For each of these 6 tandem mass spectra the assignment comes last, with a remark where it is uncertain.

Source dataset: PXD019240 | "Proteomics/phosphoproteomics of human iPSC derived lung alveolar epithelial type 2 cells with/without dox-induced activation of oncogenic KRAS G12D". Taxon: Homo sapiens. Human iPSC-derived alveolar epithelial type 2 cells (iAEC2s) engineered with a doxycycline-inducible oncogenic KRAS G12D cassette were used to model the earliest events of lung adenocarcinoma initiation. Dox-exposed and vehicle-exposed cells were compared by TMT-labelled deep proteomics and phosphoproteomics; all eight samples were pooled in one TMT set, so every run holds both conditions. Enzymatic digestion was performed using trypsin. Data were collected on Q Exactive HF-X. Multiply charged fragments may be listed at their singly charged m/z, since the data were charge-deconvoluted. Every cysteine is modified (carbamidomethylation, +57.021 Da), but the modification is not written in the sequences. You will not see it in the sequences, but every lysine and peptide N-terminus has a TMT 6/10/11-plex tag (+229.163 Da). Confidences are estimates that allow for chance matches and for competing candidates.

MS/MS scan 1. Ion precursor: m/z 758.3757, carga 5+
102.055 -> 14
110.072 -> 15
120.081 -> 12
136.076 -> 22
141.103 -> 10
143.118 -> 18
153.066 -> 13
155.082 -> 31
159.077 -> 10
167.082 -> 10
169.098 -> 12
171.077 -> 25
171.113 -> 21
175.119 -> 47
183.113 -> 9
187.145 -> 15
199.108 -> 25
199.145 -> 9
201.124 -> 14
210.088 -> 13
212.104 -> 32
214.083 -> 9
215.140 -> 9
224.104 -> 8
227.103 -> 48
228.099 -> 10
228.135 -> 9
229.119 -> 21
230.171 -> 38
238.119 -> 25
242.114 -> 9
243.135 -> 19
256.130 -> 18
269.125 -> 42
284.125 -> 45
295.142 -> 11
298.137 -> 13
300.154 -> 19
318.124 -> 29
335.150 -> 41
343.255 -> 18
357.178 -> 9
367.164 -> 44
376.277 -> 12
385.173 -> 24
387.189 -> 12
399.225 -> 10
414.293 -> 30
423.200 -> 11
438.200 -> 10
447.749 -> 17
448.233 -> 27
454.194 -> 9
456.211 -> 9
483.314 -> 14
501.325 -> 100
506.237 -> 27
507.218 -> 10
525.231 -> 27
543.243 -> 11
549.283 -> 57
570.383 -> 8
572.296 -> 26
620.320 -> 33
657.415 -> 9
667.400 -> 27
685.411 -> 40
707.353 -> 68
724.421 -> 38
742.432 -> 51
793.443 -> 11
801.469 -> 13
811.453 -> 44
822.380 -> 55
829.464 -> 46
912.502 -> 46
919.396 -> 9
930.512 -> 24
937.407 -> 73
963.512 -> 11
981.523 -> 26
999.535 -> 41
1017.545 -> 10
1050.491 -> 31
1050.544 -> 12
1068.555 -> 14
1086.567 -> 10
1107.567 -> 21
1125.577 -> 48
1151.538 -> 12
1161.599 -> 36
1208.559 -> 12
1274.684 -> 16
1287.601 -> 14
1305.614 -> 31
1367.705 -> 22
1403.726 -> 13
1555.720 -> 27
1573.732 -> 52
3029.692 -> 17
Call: LASPSGSTSSGLEVVAPEGTSAPGGGPGTLDDSATICR
Chance of being right: 0.99
Bonds covered: 24 of 37 | Neutral mass: 3786.842 Da
Fragment annotation: 501.325 [b3+], 937.407 [y8+], 707.353 [y6+], 549.283 [y4+], 822.380 [y7+], 1573.732 [y16+], 742.432 [b6+], 227.103 [int. PE], 175.119 [y1+], 829.464 [b7+], 912.502 [b8-H2O+], 284.125 [int. PEG], 811.453 [b7-H2O+], 269.125 [int. PGGG], 335.150 [y2+], 999.535 [b9-H2O+], 685.411 [b5+], 230.171 [intact tag], 724.421 [b6-H2O+], 1161.599 [b11+], 620.320 [y5+], 212.104 [int. PGG], 1050.491 [y9+], 1305.614 [y12+], 155.082 [int. PG], 414.293 [b2+], 318.124 [y2-NH3+], 1555.720 [y16-H2O+], 667.400 [b5-H2O+], 448.233 [y3+], 238.119 [int. ASP-H2O], 199.108 [int. PE-CO], 385.173 [int. PEGT], 930.512 [b8+], 171.113 [int. GL], 229.119 [int. EV], 300.154 [int. GLE], 243.135 [int. LE], 343.255 [b1+], 256.130 [int. ASP], 143.118 [int. GL-CO], 1274.684 [b12+], 187.145 [int. TL-CO], 102.055 [imm(E)], 483.314 [b3-H2O+], 201.124 [int. EV-CO], 1287.601 [y12-H2O+], 1403.726 [b13+], 801.469 [a7+], 169.098 [int. AP], 1208.559 [y11+], 387.189 [int. SGLE], 1151.538 [y10+], 543.243 [int. PEGTSA], 423.200 [int. PGGGPG], 1086.567 [b10-H2O+], 399.225 [int. GLEV], 159.077 [int. AS], 1017.545 [b9+], 141.103 [int. AP-CO], 357.178 [int. TSAP], 919.396 [y8-H2O+], 242.114 [int. PSG], 199.145 [int. VV], 215.140 [int. TL], 657.415 [a5+], 224.104 [int. PSG-H2O]

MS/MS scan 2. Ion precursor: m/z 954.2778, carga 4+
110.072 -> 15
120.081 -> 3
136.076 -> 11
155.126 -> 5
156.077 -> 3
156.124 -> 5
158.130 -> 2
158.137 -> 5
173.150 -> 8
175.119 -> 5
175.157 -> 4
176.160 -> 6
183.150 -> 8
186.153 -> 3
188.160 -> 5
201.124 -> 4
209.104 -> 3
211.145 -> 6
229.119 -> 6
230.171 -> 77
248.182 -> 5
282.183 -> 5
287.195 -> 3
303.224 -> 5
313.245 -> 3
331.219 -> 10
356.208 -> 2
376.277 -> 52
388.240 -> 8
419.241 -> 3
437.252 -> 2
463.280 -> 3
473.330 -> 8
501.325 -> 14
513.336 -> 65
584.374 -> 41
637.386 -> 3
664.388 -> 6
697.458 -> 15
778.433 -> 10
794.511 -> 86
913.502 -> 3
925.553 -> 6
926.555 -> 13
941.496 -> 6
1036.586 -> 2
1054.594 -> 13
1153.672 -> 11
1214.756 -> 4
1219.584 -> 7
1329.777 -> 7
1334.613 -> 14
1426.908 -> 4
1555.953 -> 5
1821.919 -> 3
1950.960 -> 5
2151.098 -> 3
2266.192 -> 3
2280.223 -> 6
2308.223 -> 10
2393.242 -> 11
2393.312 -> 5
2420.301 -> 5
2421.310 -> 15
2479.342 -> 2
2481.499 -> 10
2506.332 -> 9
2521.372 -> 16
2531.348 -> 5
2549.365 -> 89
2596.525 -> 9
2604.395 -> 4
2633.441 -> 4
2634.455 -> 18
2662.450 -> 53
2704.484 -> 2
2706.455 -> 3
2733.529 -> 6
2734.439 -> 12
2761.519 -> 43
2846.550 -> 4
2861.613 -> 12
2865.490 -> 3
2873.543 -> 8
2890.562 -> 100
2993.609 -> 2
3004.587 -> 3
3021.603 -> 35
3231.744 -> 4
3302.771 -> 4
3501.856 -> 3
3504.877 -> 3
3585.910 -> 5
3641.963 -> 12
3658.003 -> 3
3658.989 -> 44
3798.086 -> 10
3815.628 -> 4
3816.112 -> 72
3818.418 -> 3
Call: TGLYNYYDDEKEKLQIVEMPLAHK
Chance of being right: 0.99
Bonds covered: 17 of 23 | Neutral mass: 3813.082 Da
Fragment annotation: 794.511 [y5+], 230.171 [intact tag], 513.336 [y2+], 376.277 [y1+], 584.374 [y3+], 110.072 [imm(H)], 697.458 [y4+], 501.325 [b3+], 1334.613 [b9+], 1054.594 [y7+], 136.076 [imm(Y)], 1153.672 [y8+], 331.219 [b1+], 778.433 [b5+], 473.330 [a3+], 388.240 [b2+], 1219.584 [b8+], 664.388 [b4+], 925.553 [y6+], 941.496 [b6+], 282.183 [int. PLA], 2531.348 [b15-NH3+], 303.224 [a1+], 2420.301 [b14+], 419.241 [int. PLAH], 913.502 [a6+], 463.280 [y6++], 1036.586 [y7-H2O+]

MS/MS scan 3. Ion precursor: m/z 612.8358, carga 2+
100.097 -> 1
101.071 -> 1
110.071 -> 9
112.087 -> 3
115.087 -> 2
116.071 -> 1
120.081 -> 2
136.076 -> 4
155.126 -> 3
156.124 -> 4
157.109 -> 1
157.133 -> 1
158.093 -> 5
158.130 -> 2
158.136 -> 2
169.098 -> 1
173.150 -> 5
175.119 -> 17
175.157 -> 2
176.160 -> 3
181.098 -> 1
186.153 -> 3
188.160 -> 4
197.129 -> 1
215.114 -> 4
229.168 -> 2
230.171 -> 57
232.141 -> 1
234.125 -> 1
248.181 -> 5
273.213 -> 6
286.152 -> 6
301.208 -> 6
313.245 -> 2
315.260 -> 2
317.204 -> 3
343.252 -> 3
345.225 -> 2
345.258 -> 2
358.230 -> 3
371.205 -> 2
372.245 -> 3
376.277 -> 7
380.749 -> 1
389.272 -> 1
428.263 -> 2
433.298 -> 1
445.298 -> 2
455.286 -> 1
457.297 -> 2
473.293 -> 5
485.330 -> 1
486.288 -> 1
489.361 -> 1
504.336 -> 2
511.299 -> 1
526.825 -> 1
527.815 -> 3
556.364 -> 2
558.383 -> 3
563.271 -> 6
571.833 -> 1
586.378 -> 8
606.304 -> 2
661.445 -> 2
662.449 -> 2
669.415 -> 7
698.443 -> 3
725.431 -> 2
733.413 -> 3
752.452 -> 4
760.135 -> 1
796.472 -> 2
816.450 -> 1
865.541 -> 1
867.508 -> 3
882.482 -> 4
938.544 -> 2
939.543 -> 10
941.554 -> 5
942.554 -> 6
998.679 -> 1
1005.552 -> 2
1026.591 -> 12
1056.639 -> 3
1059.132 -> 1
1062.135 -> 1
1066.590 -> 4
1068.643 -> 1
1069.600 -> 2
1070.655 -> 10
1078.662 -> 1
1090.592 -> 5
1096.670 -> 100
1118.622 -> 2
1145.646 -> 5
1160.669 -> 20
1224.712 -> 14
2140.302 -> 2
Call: AATLM(+15.99)M(+15.99)LGR
Chance of being right: 0.90
Bonds covered: 8 of 8 | Neutral mass: 1223.657 Da
Fragment annotation: 230.171 [intact tag], 175.119 [y1+], 586.378 [b4+], 669.415 [b5-CH4SO+], 301.208 [b1+], 273.213 [a1+], 473.293 [b3+], 158.093 [y1-NH3+], 215.114 [y2-NH3+], 372.245 [b2+], 112.087 [imm(R-NH3)], 733.413 [b5+], 558.383 [a4+], 345.225 [y3+], 428.263 [y4-CH4SO+], 445.298 [a3+], 816.450 [b6-CH4SO+], 232.141 [y2+], 455.286 [b3-H2O+], 157.109 [y1-H2O+]

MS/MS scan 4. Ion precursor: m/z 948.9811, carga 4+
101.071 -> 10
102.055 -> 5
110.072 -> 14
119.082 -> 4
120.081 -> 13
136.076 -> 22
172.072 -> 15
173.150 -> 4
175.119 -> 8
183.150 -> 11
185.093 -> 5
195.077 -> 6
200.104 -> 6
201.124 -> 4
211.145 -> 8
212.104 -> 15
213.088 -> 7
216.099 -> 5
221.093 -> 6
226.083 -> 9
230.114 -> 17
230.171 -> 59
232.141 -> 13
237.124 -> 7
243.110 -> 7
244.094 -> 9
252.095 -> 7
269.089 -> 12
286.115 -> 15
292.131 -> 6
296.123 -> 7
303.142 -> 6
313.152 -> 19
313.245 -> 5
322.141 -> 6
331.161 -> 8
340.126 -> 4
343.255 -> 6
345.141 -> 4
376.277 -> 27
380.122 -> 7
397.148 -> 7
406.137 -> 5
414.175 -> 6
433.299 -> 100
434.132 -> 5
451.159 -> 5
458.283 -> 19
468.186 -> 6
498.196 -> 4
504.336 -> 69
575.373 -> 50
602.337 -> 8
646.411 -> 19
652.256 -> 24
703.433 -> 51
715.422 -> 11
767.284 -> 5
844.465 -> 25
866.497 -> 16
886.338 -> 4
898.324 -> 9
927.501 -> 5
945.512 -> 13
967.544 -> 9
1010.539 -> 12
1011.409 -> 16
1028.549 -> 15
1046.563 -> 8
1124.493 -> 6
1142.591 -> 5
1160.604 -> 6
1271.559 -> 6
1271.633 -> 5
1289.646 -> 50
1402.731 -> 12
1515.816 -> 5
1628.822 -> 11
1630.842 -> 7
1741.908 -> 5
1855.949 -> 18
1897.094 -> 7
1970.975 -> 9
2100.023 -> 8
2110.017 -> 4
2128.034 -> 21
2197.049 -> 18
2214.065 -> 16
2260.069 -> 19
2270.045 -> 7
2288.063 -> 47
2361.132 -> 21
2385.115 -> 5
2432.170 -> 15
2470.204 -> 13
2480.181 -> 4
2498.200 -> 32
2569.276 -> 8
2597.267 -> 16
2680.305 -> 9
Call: LDGSLETTNEILDSASHDCPLVTQTYGAAAGK
Chance of being right: 0.99
Bonds covered: 25 of 31 | Neutral mass: 3791.895 Da
Fragment annotation: 433.299 [y2+], 504.336 [y3+], 230.171 [intact tag], 703.433 [y6+], 575.373 [y4+], 1289.646 [b10+], 2288.063 [b19+], 2498.200 [b21+], 376.277 [y1+], 844.465 [b6+], 136.076 [imm(Y)], 2128.034 [b18+], 458.283 [b2+], 646.411 [y5+], 2260.069 [a19+], 313.152 [int. TQT-H2O], 230.114 [int. TQ], 866.497 [y7+], 2597.267 [b22+], 1028.549 [b8-H2O+], 212.104 [int. TQ-H2O], 110.072 [imm(H)], 945.512 [b7+], 2470.204 [a21+], 1402.731 [b11+], 715.422 [b5+], 183.150 [int. PL-CO], 101.071 [imm(Q)], 244.094 [int. NE], 967.544 [y8+], 226.083 [int. NE-H2O], 2680.305 [b23-H2O+], 2569.276 [a22+], 2100.023 [a18+], 602.337 [b4+], 211.145 [int. PL], 331.161 [int. TQT], 1046.563 [b8+], 1630.842 [b13+], 2270.045 [b19-H2O+], 221.093 [int. YG], 343.255 [b1+], 1160.604 [b9+], 292.131 [int. YGA], 200.104 [int. GAA], 322.141 [int. TYG], 1271.633 [b10-H2O+], 102.055 [imm(E)], 2385.115 [b20+], 216.099 [int. TN], 927.501 [b7-H2O+], 1142.591 [b9-H2O+], 1515.816 [b12+], 2480.181 [b21-H2O+], 201.124 [int. SL], 340.126 [int. SHD], 345.141 [int. TNE], 2110.017 [b18-H2O+]

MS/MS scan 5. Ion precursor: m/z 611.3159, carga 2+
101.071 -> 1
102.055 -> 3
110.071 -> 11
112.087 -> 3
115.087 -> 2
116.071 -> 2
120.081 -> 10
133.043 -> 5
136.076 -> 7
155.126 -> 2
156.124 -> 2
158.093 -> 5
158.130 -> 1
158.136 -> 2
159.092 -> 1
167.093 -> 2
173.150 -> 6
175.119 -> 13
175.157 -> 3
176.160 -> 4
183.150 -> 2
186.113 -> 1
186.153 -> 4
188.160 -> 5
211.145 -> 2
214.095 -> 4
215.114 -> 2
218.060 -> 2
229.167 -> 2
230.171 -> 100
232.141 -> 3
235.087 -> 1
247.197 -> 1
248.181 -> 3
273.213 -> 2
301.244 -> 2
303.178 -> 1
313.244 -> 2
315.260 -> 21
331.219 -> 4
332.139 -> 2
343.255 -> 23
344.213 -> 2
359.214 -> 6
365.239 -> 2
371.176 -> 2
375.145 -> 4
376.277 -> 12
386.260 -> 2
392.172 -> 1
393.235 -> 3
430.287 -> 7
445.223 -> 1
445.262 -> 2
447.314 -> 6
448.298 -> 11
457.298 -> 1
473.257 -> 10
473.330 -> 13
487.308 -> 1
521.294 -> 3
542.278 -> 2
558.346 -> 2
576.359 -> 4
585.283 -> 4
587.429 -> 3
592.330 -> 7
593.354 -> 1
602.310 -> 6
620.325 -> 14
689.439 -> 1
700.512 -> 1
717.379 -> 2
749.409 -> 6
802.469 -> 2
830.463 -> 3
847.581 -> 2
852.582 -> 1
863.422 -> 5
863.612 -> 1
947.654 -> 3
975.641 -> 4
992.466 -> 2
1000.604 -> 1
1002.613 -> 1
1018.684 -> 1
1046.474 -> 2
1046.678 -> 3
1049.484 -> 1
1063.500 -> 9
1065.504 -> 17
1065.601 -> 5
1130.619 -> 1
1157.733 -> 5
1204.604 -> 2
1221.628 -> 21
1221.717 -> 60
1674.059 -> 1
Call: ENFPLCGR
Chance of being right: 0.99
Bonds covered: 7 of 7 | Neutral mass: 1220.617 Da
Fragment annotation: 230.171 [intact tag], 1221.628 [precursor+], 620.325 [b3+], 175.119 [y1+], 473.257 [b2+], 120.081 [imm(F)], 592.330 [a3+], 359.214 [b1+], 602.310 [y5+], 863.422 [y7+], 158.093 [y1-NH3+], 133.043 [imm(C(cam))], 375.145 [y3-NH3+], 331.219 [a1+], 585.283 [y5-NH3+], 830.463 [b5+], 112.087 [imm(R-NH3)], 232.141 [y2+], 102.055 [imm(E)], 802.469 [a5+], 717.379 [b4+], 215.114 [y2-NH3+], 445.262 [a2+], 392.172 [y3+]

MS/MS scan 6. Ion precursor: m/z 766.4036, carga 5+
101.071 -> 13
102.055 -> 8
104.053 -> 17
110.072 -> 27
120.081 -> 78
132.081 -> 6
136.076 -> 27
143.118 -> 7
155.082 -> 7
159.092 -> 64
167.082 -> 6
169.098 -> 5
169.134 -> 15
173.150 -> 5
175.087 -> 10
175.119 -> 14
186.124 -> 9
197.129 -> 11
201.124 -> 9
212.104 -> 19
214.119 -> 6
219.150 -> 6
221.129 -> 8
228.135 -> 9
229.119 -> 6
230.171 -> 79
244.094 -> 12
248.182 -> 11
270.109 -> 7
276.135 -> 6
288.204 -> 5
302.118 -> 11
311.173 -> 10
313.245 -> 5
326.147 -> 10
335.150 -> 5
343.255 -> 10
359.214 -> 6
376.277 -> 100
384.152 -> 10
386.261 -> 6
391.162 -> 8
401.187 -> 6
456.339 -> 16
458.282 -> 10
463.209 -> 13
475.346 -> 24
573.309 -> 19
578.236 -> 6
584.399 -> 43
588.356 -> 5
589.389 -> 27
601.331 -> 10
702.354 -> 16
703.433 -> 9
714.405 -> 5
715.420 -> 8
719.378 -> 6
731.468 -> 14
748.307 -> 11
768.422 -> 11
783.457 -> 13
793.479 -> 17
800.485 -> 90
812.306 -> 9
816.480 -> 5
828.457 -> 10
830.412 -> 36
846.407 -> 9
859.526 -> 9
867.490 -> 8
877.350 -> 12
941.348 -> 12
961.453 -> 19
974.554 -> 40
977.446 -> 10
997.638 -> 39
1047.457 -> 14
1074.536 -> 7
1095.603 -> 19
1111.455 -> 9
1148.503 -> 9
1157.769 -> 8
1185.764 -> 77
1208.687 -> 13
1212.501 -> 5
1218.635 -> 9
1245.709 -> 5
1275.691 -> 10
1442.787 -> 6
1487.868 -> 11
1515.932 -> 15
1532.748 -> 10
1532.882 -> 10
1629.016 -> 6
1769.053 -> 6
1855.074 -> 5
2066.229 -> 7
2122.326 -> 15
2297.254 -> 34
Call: EVDEQM(+15.99)LNVQNKNSSYFVEWIPNNVK
Chance of being right: 0.50
Competing matches: EVDEQMLNVQNKNSSYFVEW(+15.99)IPNNVK (0.40)
Too few site-determining ions to place the modification firmly.
Neutral mass: 3826.982 Da
Fragment annotation (first sequence): 376.277 [y1+], 800.485 [y5+], 230.171 [intact tag], 120.081 [imm(F)], 159.092 [imm(W)], 830.412 [b5+], 589.389 [y3+], 136.076 [imm(Y)], 475.346 [y2+], 573.309 [b3+], 104.053 [imm(M)], 702.354 [b4+], 101.071 [imm(Q)], 783.457 [y5-NH3+], 458.282 [b2+], 326.147 [int. PNN], 977.446 [b6+], 703.433 [y4+], 102.055 [imm(E)], 359.214 [b1+]